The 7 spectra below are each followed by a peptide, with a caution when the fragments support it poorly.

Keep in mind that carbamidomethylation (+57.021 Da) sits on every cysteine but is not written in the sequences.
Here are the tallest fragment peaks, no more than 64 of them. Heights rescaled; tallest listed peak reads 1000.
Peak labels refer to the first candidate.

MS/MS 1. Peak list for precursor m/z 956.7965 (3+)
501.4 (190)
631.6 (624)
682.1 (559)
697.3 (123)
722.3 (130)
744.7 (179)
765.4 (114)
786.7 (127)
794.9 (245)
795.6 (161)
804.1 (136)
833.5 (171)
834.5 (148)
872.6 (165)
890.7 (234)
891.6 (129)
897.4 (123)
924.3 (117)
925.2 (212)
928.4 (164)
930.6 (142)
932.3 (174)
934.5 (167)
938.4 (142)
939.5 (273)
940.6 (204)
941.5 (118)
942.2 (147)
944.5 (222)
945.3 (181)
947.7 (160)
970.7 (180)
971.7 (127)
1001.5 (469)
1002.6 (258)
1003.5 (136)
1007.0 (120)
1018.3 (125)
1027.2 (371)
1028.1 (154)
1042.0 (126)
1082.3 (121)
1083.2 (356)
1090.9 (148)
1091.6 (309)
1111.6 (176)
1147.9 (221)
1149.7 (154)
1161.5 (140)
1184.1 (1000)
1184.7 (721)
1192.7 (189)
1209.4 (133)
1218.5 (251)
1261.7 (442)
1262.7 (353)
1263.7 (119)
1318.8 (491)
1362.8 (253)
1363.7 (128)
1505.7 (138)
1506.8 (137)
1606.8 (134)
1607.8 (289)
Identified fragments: none
Match: unknown

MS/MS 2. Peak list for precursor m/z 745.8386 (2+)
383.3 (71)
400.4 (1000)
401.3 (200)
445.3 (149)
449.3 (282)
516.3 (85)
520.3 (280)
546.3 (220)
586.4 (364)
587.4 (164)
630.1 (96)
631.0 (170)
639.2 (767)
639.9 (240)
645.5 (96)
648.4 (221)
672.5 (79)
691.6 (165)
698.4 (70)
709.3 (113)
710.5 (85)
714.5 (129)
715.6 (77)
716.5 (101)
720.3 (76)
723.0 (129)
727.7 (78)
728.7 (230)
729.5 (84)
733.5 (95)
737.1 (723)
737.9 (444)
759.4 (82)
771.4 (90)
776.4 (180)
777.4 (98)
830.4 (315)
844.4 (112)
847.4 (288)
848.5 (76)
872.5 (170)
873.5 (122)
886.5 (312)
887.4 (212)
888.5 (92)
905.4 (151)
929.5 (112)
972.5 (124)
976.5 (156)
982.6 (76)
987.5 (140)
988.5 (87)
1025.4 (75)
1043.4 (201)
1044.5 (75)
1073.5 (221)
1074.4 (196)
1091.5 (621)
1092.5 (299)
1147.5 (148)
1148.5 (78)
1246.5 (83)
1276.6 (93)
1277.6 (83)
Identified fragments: [(400.4, "y3"), (586.4, "y4"), (714.5, "y6"), (771.4, "y7"), (886.5, "y8"), (987.5, "y9"), (1147.5, "y10"), (1276.6, "y11"), (639.2, "y11 2+"), (720.3, "b6"), (905.4, "b9"), (1091.5, "b10"), (383.3, "y3-NH3"), (759.4, "b7-H2O"), (1073.5, "b10-H2O"), (737.1, "precursor-H2O 2+"), (401.3, "y3 isotope"), (715.6, "y6 isotope"), (988.5, "y9 isotope"), (1092.5, "b10 isotope"), (1148.5, "y10 isotope"), (1277.6, "y11 isotope")]
Match: TLECTN(deam)GGAWPQR
How sure: 99%
Mass error: +0.4 ppm; Bond coverage: 8 of 12

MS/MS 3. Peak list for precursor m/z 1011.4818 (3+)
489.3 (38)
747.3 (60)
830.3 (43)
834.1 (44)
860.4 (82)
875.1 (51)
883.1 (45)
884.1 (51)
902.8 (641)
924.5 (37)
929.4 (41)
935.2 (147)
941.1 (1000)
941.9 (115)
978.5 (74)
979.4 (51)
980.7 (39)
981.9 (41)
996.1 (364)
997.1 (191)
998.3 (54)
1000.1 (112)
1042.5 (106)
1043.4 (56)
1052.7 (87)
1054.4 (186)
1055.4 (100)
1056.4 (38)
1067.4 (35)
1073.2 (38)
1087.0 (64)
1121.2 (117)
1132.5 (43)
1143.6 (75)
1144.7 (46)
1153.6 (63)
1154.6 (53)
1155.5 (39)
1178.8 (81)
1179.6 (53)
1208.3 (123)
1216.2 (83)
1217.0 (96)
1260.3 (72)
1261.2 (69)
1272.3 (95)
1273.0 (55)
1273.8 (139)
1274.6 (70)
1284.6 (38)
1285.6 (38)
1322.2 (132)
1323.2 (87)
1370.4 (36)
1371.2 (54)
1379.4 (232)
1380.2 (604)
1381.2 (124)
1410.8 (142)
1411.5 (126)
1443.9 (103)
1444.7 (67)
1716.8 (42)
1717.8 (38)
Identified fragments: [(489.3, "y4"), (747.3, "y6"), (860.4, "y7"), (1054.4, "y9"), (1153.6, "y10"), (1284.6, "y11"), (883.1, "y15 2+"), (996.1, "y17 2+"), (1052.7, "y18 2+"), (1121.2, "y19 2+"), (1178.8, "y20 2+"), (1260.3, "y21 2+"), (902.8, "y23 3+"), (1410.8, "y24 2+"), (978.5, "y25 3+"), (929.4, "b8"), (1042.5, "b9"), (875.1, "b15 2+"), (1087.0, "b19 2+"), (1143.6, "b20 2+"), (1208.3, "b21 2+"), (1272.3, "b22 2+"), (1322.2, "b23 2+"), (1379.4, "b24 2+"), (1443.9, "b25 2+"), (1043.4, "b9 isotope"), (1055.4, "y9 isotope"), (1154.6, "y10 isotope")]
Match: VLN(deam)GEYDHIPEVAFYMVGHIEEVDQK
How sure: 90%
Mass error: -1.2 ppm; Bond coverage: 19 of 25

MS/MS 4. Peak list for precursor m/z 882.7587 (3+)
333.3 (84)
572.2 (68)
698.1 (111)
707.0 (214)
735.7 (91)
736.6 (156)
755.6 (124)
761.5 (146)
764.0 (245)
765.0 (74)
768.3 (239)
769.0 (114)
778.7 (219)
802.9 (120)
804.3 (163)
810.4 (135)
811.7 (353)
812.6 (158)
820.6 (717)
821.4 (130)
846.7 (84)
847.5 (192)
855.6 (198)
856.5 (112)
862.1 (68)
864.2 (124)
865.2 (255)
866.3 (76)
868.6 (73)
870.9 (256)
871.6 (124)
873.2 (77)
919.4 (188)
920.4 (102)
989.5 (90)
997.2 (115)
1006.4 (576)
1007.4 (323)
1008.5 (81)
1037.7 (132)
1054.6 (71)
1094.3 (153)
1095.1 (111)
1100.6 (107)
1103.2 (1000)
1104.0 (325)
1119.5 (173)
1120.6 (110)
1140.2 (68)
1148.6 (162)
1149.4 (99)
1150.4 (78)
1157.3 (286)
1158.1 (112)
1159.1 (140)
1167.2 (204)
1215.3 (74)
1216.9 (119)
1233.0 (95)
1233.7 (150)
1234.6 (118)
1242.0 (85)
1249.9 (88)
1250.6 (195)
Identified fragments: [(804.3, "y6"), (919.4, "y7"), (1006.4, "y8"), (1119.5, "y9"), (1037.7, "y18 2+"), (1094.3, "y19 2+"), (1159.1, "y20 2+"), (572.2, "b5"), (707.0, "b13 2+"), (764.0, "b14 2+"), (820.6, "b15 2+"), (1100.6, "b20 2+"), (989.5, "y17 2+ or y8-NH3"), (920.4, "y7 isotope"), (1007.4, "y8 isotope"), (1120.6, "y9 isotope")]
Match: SLQENPKDDGTNLNLSDTEQIWK with an M+1 precursor
How sure: 50%
Next best: SLQENPKDDGTN(deam)LNLSDTEQIWK 15%; SLQENPKDDGTNLN(deam)LSDTEQIWK 15%

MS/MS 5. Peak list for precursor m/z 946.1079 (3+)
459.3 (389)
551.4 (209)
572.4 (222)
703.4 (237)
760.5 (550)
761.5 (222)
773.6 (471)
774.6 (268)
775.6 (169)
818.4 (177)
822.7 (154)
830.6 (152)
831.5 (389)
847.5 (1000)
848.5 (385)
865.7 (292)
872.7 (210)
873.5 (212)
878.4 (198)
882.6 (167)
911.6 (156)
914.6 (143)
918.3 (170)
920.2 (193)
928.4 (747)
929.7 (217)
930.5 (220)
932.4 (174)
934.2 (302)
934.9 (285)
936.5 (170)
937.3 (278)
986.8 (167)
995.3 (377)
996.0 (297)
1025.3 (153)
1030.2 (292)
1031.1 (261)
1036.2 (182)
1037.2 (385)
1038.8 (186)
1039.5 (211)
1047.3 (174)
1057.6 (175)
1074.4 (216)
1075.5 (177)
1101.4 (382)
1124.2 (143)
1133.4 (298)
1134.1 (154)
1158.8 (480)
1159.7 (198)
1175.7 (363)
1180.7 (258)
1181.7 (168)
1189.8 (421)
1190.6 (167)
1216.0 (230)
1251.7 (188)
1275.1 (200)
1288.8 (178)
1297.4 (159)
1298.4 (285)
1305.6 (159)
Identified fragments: [(459.3, "y4"), (572.4, "y5"), (703.4, "y6"), (760.5, "y7"), (847.5, "y8"), (1175.7, "y11"), (1288.8, "y12"), (1305.6, "b11"), (995.3, "b17 2+"), (1189.8, "b21 2+"), (1275.1, "b23 2+"), (1057.6, "y10-NH3"), (1124.2, "b20-H2O 2+"), (1180.7, "b21-H2O 2+"), (761.5, "y7 isotope"), (848.5, "y8 isotope")]
Match: ITNDAR(cit)EDEMEENLTQVSGMLGNLR
How sure: 55%
Next best: ITN(deam)DAREDEMEENLTQVSGMLGNLR 20%
Too few site-determining ions to place the modification firmly.

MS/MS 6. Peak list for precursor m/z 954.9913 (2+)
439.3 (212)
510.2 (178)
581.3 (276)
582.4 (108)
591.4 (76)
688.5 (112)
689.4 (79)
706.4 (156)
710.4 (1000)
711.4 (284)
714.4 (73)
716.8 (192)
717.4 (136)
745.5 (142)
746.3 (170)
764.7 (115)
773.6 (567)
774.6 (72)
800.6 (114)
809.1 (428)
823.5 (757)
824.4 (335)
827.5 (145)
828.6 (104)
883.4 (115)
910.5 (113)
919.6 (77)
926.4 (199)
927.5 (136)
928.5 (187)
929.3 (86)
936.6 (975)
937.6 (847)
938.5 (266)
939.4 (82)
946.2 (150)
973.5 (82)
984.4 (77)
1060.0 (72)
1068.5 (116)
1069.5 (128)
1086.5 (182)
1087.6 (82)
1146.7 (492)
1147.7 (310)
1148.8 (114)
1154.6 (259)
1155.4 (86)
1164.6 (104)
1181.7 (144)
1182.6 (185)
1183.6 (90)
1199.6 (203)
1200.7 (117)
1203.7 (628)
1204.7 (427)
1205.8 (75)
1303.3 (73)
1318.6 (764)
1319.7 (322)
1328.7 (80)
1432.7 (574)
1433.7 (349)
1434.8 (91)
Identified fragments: [(439.3, "y3"), (510.2, "y4"), (581.3, "y5"), (710.4, "y6"), (823.5, "y7"), (936.6, "y8"), (1146.7, "y10"), (1203.7, "y11"), (1318.6, "y12"), (1432.7, "y13"), (716.8, "y13 2+"), (773.6, "y14 2+"), (809.1, "y15 2+"), (591.4, "b5"), (706.4, "b6"), (973.5, "b9"), (1086.5, "b10"), (1199.6, "b11"), (1328.7, "b12"), (919.6, "y8-NH3"), (746.3, "b7-NH3"), (1068.5, "b10-H2O"), (1069.5, "b10-NH3"), (1181.7, "b11-H2O"), (1182.6, "b11-NH3"), (946.2, "precursor-H2O 2+"), (582.4, "y5 isotope"), (711.4, "y6 isotope"), (824.4, "y7 isotope"), (1087.6, "b10 isotope"), (1147.7, "y10 isotope"), (1183.6, "b11-NH3 isotope"), (1200.7, "b11 isotope"), (1204.7, "y11 isotope"), (1319.7, "y12 isotope"), (1433.7, "y13 isotope")]
Match: EYALNN(deam)GPILIEAATYR
How sure: 98%
Mass error: +2.7 ppm; Bond coverage: 12 of 16

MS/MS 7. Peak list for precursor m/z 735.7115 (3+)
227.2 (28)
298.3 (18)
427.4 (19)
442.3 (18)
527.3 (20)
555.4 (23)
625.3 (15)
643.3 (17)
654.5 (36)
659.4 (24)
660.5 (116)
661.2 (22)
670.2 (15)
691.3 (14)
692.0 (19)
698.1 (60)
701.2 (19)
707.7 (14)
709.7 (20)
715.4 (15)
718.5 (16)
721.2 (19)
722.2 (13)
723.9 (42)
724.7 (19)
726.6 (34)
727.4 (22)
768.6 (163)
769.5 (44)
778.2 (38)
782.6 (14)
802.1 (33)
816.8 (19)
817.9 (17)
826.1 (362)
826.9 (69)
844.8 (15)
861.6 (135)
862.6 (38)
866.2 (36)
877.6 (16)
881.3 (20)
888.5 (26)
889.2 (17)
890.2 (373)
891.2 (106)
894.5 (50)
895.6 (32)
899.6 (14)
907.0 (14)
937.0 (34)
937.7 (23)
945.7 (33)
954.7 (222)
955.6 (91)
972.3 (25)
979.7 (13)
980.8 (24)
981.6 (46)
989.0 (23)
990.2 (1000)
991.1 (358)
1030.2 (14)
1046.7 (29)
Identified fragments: [(768.6, "y14 2+"), (826.1, "y15 2+"), (861.6, "y16 2+"), (890.2, "y17 2+"), (954.7, "y18 2+"), (990.2, "y19 2+"), (1046.7, "y20 2+"), (227.2, "b2"), (555.4, "b6"), (727.4, "b8"), (659.4, "y5-H2O"), (660.5, "y19 3+ or y5-NH3")]
Match: IIAEGAN(deam)GPTTMGADKIFLER
How sure: 95%
Mass error: -0.9 ppm; Bond coverage: 8 of 20

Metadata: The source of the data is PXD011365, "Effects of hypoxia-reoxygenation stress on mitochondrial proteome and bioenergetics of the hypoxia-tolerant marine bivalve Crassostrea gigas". Material from Magallana gigas was analysed. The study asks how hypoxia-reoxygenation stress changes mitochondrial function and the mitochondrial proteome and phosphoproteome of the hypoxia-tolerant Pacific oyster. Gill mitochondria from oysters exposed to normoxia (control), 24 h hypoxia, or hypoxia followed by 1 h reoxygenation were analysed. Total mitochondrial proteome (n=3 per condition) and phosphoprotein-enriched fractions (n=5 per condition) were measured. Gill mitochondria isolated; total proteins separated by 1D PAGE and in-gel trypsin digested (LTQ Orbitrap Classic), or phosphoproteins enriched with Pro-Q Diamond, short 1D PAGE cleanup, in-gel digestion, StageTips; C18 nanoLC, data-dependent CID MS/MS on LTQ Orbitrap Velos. Proteolytic enzyme: trypsin. Fragment m/z values are accurate only to about 0.5.